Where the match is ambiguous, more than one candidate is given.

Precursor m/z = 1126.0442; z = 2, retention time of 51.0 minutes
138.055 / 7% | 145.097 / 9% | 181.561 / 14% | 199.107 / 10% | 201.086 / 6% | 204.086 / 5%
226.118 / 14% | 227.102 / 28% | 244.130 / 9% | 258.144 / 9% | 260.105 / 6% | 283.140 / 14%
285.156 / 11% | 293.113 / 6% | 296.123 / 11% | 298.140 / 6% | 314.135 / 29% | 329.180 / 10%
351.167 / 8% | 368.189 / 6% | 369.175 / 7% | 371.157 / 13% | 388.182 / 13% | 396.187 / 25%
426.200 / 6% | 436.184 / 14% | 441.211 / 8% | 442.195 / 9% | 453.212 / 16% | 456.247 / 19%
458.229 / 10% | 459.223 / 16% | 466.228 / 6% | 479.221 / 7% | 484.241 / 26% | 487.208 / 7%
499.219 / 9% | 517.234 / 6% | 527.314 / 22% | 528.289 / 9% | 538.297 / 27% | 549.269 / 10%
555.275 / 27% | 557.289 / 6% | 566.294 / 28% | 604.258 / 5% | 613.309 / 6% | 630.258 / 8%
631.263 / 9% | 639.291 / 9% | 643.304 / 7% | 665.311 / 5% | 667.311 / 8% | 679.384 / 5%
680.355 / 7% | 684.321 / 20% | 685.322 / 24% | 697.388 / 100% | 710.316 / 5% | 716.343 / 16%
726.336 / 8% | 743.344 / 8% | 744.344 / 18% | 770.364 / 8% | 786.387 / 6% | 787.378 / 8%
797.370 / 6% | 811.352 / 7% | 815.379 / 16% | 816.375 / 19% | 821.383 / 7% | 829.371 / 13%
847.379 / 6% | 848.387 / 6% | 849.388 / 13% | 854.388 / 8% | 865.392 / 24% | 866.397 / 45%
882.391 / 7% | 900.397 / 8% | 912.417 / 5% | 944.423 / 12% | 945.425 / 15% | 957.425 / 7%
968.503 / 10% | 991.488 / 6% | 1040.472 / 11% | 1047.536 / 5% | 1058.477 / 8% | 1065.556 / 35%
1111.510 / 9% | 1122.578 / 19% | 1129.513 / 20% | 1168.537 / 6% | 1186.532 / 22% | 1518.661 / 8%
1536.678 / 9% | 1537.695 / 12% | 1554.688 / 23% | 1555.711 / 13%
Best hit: unassigned

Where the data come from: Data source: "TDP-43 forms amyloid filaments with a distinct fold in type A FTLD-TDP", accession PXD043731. Sample from Homo sapiens. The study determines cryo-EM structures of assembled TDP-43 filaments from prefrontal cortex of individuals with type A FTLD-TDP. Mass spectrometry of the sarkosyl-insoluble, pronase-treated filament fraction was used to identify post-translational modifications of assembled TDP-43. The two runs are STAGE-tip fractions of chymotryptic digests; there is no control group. Peptides were generated by digestion with chymotrypsin. The measurements used Orbitrap Eclipse as the mass spectrometer and HCD for fragmentation.